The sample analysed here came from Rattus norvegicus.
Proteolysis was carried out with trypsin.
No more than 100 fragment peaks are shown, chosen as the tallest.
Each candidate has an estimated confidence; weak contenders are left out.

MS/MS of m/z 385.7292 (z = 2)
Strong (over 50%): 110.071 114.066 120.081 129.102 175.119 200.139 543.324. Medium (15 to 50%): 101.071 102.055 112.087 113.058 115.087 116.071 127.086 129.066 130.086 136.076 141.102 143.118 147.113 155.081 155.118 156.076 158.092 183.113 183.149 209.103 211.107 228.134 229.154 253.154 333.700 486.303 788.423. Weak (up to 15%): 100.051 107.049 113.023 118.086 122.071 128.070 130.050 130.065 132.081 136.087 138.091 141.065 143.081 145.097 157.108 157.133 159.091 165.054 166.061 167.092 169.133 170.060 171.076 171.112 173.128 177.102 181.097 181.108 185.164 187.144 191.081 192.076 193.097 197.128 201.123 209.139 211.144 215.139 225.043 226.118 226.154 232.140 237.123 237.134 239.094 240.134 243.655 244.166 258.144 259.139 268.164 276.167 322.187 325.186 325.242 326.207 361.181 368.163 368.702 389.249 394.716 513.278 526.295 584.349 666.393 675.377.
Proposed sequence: (+57.02)-GLPGLTR (confidence 0.30); else LNPSALR (confidence 0.05)
More than one peptide fits the precursor and some of the fragments.
Neutral mass: 769.444 Da
Fragment matches, taking the likeliest candidate: Imm-R-NH3 at 112.087, y1-H2O at 157.108, y1-NH3 at 158.092, y1 at 175.119, a2 at 200.139, b2 at 228.134, y2-NH3 at 259.139, internal LPG at 268.164, y2 at 276.167, b3 at 325.186, y3 at 389.249, y5-NH3 at 526.295, y5 at 543.324